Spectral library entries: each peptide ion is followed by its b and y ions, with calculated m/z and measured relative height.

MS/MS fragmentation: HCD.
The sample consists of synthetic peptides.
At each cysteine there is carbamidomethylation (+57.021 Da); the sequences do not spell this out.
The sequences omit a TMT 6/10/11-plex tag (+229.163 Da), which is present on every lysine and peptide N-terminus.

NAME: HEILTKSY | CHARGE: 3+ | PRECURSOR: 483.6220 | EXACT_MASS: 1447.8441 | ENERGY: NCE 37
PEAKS
182.081, 11 y1 / 184.118, 4 b1^2 / 248.639, 18 b2^2 / 269.113, 7 y2 / 305.182, 10 b3^2 / 367.229, 39 b1 / 496.272, 100 b2 / 590.876, 4 b6^2
609.356, 42 b3 / 626.371, 33 y3 / 722.440, 6 b4 / 727.419, 41 y4 / 823.488, 2 b5 / 840.503, 18 y5

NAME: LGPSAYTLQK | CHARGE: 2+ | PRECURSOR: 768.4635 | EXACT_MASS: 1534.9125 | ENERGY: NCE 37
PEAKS
343.254, 100 b1 / 376.276, 86 y1 / 400.276, 65 b2 / 497.328, 4 b3 / 504.334, 70 y2 / 584.361, 30 b4 / 617.418, 49 y3 / 655.398, 47 b5
718.466, 57 y4 / 818.461, 40 b6 / 881.529, 38 y5 / 919.509, 41 b7 / 952.567, 18 y6 / 1032.593, 23 b8 / 1039.599, 12 y7 / 1136.651, 29 y8
1160.651, 19 b9 / 1193.673, 62 y9

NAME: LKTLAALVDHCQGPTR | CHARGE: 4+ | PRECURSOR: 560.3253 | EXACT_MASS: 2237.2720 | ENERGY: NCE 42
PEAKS
175.119, 19 y1 / 276.167, 2 y2 / 343.254, 6 b1 / 350.760, 5 b2^2 / 373.219, 8 y3 / 401.284, 15 b3^2 / 428.198, 11 y7^2 / 430.241, 30 y4
457.826, 29 b4^2 / 485.712, 3 y8^2 / 493.344, 73 b5^2 / 507.657, 7 b10^3 / 528.863, 100 b6^2 / 558.299, 23 y5 / 561.001, 2 b11^3 / 585.405, 36 b7^2
627.306, 2 y11^2 / 634.939, 6 b8^2 / 692.452, 37 b9^2 / 718.330, 30 y6 / 801.560, 1 b3 / 855.389, 10 y7 / 914.644, 1 b4 / 970.416, 6 y8
985.681, 2 b5 / 1056.718, 2 b6 / 1069.484, 2 y9

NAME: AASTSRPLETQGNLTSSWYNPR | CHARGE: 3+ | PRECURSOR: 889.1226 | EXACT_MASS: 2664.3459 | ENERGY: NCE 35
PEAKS
175.119, 49 y1 / 272.172, 100 y2 / 301.207, 75 b1 / 372.244, 31 b2 / 386.215, 22 y3 / 402.232, 65 b6^2 / 459.276, 29 b3 / 507.301, 8 b8^2
549.278, 25 y4 / 560.324, 38 b4 / 571.822, 54 b9^2 / 622.346, 14 b10^2 / 647.356, 25 b5 / 686.375, 30 b11^2 / 714.886, 26 b12^2 / 735.357, 20 y5
771.907, 96 b13^2 / 803.457, 21 b6 / 822.389, 30 y6 / 828.449, 43 b14^2 / 909.421, 55 y7 / 922.489, 31 b16^2 / 966.005, 60 b17^2 / 1010.469, 94 y8
1053.522, 15 y18^2 / 1059.045, 22 b18^2 / 1123.553, 38 y9 / 1140.577, 25 b19^2 / 1142.637, 14 b9 / 1147.562, 21 y20^2 / 1183.080, 46 y21^2 / 1197.598, 46 b20^2
1237.596, 34 y10 / 1246.124, 31 b21^2 / 1294.617, 59 y11 / 1422.676, 24 y12 / 1523.724, 29 y13 / 1862.903, 18 y16